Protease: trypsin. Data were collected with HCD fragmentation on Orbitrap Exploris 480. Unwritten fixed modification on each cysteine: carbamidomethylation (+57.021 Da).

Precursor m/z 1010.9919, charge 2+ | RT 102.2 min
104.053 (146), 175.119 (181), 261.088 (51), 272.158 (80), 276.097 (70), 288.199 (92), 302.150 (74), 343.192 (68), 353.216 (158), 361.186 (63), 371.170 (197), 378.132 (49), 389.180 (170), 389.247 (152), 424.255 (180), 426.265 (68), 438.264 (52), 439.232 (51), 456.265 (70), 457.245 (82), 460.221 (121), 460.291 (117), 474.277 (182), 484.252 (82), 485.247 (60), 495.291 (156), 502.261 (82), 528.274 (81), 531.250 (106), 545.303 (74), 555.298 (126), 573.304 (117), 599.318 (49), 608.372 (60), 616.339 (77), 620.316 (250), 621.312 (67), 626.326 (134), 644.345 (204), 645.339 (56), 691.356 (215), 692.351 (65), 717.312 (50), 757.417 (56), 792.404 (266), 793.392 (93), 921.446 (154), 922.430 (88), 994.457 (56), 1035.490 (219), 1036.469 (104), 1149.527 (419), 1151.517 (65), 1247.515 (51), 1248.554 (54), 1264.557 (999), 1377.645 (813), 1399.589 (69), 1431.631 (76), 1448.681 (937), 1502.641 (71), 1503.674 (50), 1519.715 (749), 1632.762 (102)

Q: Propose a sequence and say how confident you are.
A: LGMSLAALDNNETACATLR (0.99)

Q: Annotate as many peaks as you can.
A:
- 104.053: immonium M
- 175.119: y1
- 272.158: int. SLA
- 288.199: y2
- 302.150: b3
- 371.170: b4-H2O
- 389.180: b4
- 389.247: y3
- 460.291: y4
- 474.277: a5
- 484.252: b5-H2O
- 502.261: b5
- 555.298: b6-H2O
- 573.304: b6
- 620.316: y5
- 626.326: b7-H2O
- 644.345: b7
- 691.356: y6
- 757.417: b8
- 792.404: y7
- 921.446: y8
- 1035.490: y9
- 1149.527: y10
- 1247.515: y11-NH3
- 1264.557: y11
- 1377.645: y12
- 1431.631: y13-NH3
- 1448.681: y13
- 1519.715: y14
- 1632.762: b16

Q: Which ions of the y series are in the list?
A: y1, y2, y3, y4, y5, y6, y7, y8, y9, y10, y11, y12, y13 and y14.

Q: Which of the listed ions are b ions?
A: b3, b4, b5, b6, b7, b8 and b16.